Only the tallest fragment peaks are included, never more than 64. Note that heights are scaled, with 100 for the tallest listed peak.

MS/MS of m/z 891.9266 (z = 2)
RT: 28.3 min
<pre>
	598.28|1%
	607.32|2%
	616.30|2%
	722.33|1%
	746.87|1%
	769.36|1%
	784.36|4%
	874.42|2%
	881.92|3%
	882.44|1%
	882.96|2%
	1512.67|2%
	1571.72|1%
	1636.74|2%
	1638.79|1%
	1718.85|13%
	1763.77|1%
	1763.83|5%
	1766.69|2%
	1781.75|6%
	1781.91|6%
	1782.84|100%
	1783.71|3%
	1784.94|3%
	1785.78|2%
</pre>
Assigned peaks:
598.28,b6-H2O
607.32,y5
616.30,b6
722.33,y6
1512.67,y12
1636.74,b14
1782.84,parent
Putative peptide: AAKDETMKWDM(ox)ELAK
ID confidence: good, 90%
Modifications: oxidation on M11
Chemical formula: C76H123N19O26S2
Error: +3.3 ppm
Intensity explained: 65%
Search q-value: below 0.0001
Order not fixed by the main ion series: A1-K3, D4-T6, M7-W9, M11-A14

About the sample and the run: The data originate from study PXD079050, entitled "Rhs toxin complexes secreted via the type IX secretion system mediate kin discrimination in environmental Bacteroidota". The sample analysed here came from Chryseobacterium nematophagum. Recorded for this sample: material: culture supernatant (secreted proteins); time: overnight culture; extract: TCA precipitation. The proteins underwent trypsin digestion. Which instrument? timsTOF HT.